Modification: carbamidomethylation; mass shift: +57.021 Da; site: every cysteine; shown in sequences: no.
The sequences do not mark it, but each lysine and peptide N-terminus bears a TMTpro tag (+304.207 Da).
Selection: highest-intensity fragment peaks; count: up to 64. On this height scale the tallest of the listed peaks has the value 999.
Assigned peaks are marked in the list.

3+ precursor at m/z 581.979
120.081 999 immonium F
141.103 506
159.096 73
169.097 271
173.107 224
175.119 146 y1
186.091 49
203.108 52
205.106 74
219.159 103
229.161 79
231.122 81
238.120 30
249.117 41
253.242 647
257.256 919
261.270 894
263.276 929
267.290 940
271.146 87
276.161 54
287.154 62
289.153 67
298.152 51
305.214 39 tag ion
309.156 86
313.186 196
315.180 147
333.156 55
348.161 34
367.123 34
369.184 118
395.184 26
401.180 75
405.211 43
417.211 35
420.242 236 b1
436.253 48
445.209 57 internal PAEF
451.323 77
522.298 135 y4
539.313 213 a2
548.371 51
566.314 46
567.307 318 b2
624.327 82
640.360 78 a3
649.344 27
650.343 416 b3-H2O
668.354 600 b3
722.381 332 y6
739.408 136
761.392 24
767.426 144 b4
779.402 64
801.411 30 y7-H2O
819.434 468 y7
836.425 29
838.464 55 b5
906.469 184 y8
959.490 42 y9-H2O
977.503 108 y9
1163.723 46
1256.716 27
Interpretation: DFTVASPAEFVTR [near certain, 99%]
PTMs: only the fixed ones
Molecular formula: C73[13C]7H123N17[15N]2O24
Calculated monoisotopic mass: 1742.9164 Da
Intensity explained: 37%
Bond coverage: 9 of 12
Order not fixed by the main ion series: A8-E9, F10-T12

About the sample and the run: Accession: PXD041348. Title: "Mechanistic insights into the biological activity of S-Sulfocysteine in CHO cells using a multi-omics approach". organism=Cricetulus griseus. Sample details: run type: fraction series; strain: CHO-K1 GS; material: cells; extract: tryptic peptides, high pH reversed-phase fraction; fraction: fraction 3. Peptides were generated by digestion with trypsin. Mass spectrometer: timsTOF Pro.